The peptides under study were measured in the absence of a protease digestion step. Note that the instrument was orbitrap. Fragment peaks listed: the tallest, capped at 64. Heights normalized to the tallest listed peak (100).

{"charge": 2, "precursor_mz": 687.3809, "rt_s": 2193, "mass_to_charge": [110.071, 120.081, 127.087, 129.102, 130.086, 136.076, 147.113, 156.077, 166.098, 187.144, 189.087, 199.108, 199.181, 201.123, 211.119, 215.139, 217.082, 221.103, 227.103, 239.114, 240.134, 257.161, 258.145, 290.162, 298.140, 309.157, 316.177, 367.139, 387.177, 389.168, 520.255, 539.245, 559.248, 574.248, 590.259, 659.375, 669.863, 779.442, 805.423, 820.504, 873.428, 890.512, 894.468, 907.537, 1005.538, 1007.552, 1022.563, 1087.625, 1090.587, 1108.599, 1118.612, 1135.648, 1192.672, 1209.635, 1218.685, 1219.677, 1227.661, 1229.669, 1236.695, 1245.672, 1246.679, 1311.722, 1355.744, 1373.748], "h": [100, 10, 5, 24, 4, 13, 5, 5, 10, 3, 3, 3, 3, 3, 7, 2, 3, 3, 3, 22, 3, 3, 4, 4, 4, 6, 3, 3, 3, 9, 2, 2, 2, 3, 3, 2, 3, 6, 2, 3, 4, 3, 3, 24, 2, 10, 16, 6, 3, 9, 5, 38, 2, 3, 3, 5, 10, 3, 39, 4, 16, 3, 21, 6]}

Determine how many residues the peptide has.
11 amino acid residues.

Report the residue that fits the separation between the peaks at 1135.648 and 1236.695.
The gap amounts to 101.047; the matching residue is threonine (T) at residue mass 101.048.

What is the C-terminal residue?
Lysine, symbol K.

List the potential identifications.
HTLDSYRILQK, very strong

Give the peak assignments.
110.071,immonium H
129.102,y1-H2O
130.086,y1-NH3
136.076,immonium Y
147.113,y1
187.144,int TL-CO
211.119,a2
215.139,int TL
221.103,b2-H2O
239.114,b2
257.161,y2-H2O
258.145,y2-NH3
820.504,y6
873.428,b7
890.512,y7-NH3
907.537,y7
1005.538,y8-NH3
1022.563,y8
1118.612,y9-NH3
1135.648,y9
1209.635,b10-H2O
1218.685,y10-H2O
1219.677,y10-NH3
1236.695,y10
1373.748,precursor

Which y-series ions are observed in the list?
y1, y6, y7, y8, y9 and y10.

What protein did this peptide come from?
DNA damage-binding protein 2 (DDB2, Q92466), residues 96 to 106.

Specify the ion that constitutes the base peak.
You are looking at immonium H at m/z 110.071, which corresponds to the immonium ion of histidine.